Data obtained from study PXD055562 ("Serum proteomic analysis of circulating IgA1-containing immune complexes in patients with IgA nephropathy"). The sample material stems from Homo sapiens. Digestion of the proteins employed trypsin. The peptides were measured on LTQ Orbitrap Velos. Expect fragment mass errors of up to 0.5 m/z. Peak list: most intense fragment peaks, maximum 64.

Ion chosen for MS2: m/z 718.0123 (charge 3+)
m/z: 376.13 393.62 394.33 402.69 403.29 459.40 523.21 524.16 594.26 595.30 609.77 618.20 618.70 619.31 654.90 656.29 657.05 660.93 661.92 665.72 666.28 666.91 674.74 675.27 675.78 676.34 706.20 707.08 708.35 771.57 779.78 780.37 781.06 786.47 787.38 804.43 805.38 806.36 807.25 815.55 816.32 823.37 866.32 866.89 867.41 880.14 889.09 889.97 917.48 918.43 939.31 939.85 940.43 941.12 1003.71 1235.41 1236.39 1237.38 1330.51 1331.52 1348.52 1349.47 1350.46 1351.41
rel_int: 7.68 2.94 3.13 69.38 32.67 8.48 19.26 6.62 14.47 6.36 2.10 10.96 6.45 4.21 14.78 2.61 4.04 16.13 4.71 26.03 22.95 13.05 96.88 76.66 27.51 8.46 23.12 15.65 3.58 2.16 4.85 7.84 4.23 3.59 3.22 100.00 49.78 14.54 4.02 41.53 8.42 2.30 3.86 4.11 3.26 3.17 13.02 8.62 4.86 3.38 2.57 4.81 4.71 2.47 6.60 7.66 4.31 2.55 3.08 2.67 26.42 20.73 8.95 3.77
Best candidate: GDTFSCMVGHEALPLAFTQK (confidence 0.99)
PTMs: none
Theoretical neutral mass: 2151.0129 Da
Mass error: +1.0 ppm
Bond coverage: 9 of 19
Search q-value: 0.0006
Organism: Homo sapiens
Order not fixed by the main ion series: G1-D2, T3-F4, S5-M7, G9-A12, P14-L15, T18-K20
Peak assignments:
804.43  y7
674.74  b13++
402.69  y7++
805.38  y7 isotope
815.55  b16++
1348.52  b13
665.72  b13-H2O++
706.20  y13++
1349.47  b13 isotope
523.21  y4
660.93  y18+++
594.26  y5
889.09  b17++
618.20  b12++
459.40  y8++
376.13  y3
1235.41  b12
524.16  y4 isotope
595.30  y5 isotope
917.48  y8
779.78  b15++
1236.39  b12 isotope
866.32  y16++
786.47  y7-H2O
918.43  y8 isotope
1330.51  b13-H2O
1331.52  b13-H2O isotope
656.29  y12++